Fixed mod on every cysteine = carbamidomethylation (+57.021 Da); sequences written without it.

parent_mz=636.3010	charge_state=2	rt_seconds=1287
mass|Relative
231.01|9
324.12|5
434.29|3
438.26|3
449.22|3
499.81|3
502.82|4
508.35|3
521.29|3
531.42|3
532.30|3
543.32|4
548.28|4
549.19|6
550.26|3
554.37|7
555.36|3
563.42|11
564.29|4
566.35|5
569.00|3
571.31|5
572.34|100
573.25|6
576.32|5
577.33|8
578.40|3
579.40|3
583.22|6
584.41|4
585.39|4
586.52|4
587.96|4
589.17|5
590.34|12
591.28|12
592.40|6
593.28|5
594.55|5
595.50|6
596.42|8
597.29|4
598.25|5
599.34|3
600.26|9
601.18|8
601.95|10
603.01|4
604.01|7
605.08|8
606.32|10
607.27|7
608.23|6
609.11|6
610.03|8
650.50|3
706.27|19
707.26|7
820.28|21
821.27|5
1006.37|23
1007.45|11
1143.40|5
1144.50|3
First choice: KHWNPCSSQK
Certainty: 0.99
Elemental formula: C54H82N18O16S
Calculated monoisotopic mass: 1270.5877 Da
Explained intensity: 46%
Bonds covered: 5 of 9
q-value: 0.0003
Protein match: 60S ribosomal protein L13 (TCDM_00273, V5BX72)
Organism: Trypanosoma cruzi
Neutral mass: 1270.587 Da
Annotation:
m/z 449.22: y4
m/z 706.27: y6
m/z 820.28: y7
m/z 1006.37: y8
m/z 1143.40: y9
m/z 572.34: y9²⁺
m/z 566.35: b4
m/z 434.29: b3-H2O
m/z 548.28: b4-H2O
m/z 549.19: b4-NH3
m/z 563.42: b9²⁺ or y9-H2O²⁺
m/z 707.26: y6+i
m/z 821.27: y7+i
m/z 1007.45: y8+i
m/z 1144.50: y9+i

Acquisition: Derived from Trypanosoma cruzi Dm28c. Sample conditions: strain: Dm28c; genotype: wild type. enzyme=trypsin. Spectra from LTQ Orbitrap XL ETD. MS2 resolution: low (0.5 m/z tolerance).